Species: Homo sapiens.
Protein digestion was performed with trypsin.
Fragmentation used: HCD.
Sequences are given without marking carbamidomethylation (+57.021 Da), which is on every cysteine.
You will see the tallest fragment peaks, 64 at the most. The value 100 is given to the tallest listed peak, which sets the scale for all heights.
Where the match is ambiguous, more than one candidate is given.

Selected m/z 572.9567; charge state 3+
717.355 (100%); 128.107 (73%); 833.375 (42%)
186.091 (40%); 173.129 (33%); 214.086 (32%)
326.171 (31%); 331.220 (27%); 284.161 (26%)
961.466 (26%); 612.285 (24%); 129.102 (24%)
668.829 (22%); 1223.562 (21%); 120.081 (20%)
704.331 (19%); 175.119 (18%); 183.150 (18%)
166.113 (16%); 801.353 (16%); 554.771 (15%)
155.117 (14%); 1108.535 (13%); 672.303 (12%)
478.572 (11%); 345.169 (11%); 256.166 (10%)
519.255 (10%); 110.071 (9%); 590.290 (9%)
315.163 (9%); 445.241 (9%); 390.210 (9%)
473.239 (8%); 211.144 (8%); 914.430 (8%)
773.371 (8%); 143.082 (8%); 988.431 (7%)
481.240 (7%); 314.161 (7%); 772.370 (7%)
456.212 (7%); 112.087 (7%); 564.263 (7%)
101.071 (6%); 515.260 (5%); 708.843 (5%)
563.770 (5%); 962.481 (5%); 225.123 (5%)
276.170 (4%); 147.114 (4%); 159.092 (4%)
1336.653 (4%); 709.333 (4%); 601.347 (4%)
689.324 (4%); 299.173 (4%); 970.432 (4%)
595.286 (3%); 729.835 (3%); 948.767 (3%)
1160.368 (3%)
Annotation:
175.12 y1+
390.21 y3+
519.26 y4+
590.29 y5+
704.33 y6+
833.38 y7+
961.47 y8+
481.24 y8++
1108.54 y9+
554.77 y9++
1223.56 y10+
612.29 y10++
1336.65 y11+
668.83 y11++
717.36 y12++
478.57 y12+++
284.16 b2+
708.84 y12-NH3++
128.11 a1+
256.17 a2+
183.15 int(PL-CO)
211.14 int(PL)
276.17 int(FK)
326.17 int(PLD)
473.24 int(PLDF)
101.07 immonium Q
112.09 immonium R-NH3
120.08 immonium F
ID: [+42.0106]-LQPLDFKENAEQSR
Probability: 0.99
Other contenders: none found
Modified residues: acetylation on the N-terminus
Theoretical neutral mass: 1715.8479 Da
Error: +0.2 ppm
Backbone bonds with an ion: 11 of 13
From protein: Antithrombin-III (SERPINC1, P01008)
Residues: 202-215
Taxon: Homo sapiens
Precursor neutral mass: 1715.848 Da
Order not shown by the fragments: L1-Q2, Q12-S13